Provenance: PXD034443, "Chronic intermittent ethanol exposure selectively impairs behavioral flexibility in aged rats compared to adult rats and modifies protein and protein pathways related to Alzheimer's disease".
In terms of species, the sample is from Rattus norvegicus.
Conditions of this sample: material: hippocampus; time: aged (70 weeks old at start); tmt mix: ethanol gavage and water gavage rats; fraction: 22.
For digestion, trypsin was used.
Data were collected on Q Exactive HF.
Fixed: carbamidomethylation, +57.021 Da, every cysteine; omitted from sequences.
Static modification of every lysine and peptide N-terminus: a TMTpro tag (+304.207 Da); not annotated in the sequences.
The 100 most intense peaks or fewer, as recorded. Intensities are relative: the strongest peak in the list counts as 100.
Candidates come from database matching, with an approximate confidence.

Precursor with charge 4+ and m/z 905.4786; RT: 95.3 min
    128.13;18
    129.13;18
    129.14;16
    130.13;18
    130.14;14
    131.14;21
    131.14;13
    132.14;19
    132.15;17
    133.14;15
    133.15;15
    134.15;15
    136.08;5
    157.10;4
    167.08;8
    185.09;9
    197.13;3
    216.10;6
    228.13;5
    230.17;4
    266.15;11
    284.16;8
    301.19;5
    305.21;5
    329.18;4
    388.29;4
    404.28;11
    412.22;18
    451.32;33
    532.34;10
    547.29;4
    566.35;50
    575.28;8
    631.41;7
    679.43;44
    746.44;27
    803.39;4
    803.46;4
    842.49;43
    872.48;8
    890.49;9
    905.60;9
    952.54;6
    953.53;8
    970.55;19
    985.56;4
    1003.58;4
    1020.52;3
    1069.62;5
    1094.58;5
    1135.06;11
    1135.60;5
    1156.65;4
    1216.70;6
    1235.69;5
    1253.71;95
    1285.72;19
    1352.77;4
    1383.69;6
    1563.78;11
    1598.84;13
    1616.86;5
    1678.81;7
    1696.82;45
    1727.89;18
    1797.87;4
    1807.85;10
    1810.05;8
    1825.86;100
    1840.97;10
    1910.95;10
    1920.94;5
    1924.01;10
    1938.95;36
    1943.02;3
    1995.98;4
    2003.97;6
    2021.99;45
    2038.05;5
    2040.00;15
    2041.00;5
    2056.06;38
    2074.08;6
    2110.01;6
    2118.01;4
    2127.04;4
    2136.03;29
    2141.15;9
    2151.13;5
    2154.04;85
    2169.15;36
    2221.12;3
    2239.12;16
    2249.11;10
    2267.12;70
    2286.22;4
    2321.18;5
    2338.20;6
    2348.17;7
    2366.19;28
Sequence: VQVDGSIGRS(+79.97)PTDEITNLVPSVQYLDK - 0.98
Mods: phosphorylation on S10
Molecular formula: C143[13C]14H259N36[15N]4O54P
Calculated monoisotopic mass: 3617.8839 Da
Error: +0.4 ppm
Backbone bonds with an ion: 23 of 26
Taxon: Rattus norvegicus
Neutral mass: 3617.885 Da
Residues the ladder does not order: G8-R9, P11-D13
Ion assignments:
128.13 tag reporter
129.13 tag reporter
129.14 tag reporter
130.13 tag reporter
130.14 tag reporter
131.14 tag reporter
131.14 tag reporter
132.14 tag reporter
132.15 tag reporter
133.14 tag reporter
133.15 tag reporter
134.15 tag reporter
136.08 imm. Y
157.10 int(PS-CO)
167.08 int(PS-H2O)
185.09 int(PS)
197.13 int(VP)
216.10 int(TN)
228.13 int(QV)
266.15 int(VPS-H2O)
284.16 int(VPS)
305.21 whole tag
329.18 int(ITN)
404.28 b_1
412.22 int(PSVQ)
451.32 y_1
532.34 b_2
566.35 y_2
575.28 int(PSVQY)
631.41 b_3
679.43 y_3
746.44 b_4
803.46 b_5
842.49 y_4
872.48 b_6-H2O
890.49 b_6
952.54 y_5-H2O
953.53 y_5-NH3
970.55 y_5
985.56 b_7-H2O
1003.58 b_7
1069.62 y_6
1156.65 y_7
1216.70 b_9
1235.69 y_8-H2O
1253.71 y_8
1285.72 b_10-H3PO4
1352.77 y_9
1383.69 b_10
1563.78 b_12-H2O
1598.84 b_13-H3PO4
1678.81 b_13-H2O
1696.82 b_13
1727.89 b_14-H3PO4
1797.87 a_14
1807.85 b_14-H2O
1825.86 b_14
1840.97 b_15-H3PO4
1910.95 a_15
1920.94 b_15-H2O
1938.95 b_15
2021.99 b_16-H2O
2040.00 b_16
2041.00 b_16 isotope
2056.06 b_17-H3PO4
2136.03 b_17-H2O
2154.04 b_17
2169.15 b_18-H3PO4
2239.12 a_18
2249.11 b_18-H2O
2267.12 b_18
2338.20 a_19
2348.17 b_19-H2O
2366.19 b_19